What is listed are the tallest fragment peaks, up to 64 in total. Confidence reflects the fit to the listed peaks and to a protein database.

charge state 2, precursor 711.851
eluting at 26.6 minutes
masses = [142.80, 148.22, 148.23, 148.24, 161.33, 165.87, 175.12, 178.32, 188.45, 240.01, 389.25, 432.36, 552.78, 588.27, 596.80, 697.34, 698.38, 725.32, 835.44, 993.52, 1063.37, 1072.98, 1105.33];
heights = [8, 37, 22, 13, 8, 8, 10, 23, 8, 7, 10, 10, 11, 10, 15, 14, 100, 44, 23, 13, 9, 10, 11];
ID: TEAQSAHPPDLTR [99%]
Modified residues: none | Elemental formula: C59H95N19O22 | Matched intensity: 56% | Backbone bonds with an ion: 6 of 12 | Precursor neutral mass: 1421.687 Da | Stretches of unproven order: T1-E2, A3-Q4, S5-A6, P8-D10, L11-T12
Marked peaks:
175.12 → y1
389.25 → y3
552.78 → y10-NH3²⁺
588.27 → b6
596.80 → y11²⁺
698.38 → y6
725.32 → b7
835.44 → y7
993.52 → y9

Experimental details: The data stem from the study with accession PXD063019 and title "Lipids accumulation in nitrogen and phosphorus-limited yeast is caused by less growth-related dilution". Species in the dataset: Yarrowia lipolytica and Rhodotorula toruloides. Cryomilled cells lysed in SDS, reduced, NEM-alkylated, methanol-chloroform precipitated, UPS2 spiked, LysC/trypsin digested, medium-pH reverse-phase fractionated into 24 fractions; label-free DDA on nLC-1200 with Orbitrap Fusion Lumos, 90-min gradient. Sample details: strain: IFO0880; material: cells; method: label-free data-dependent acquisition, Orbitrap Fusion Lumos. Protease used: trypsin. Fragmentation was carried out by HCD.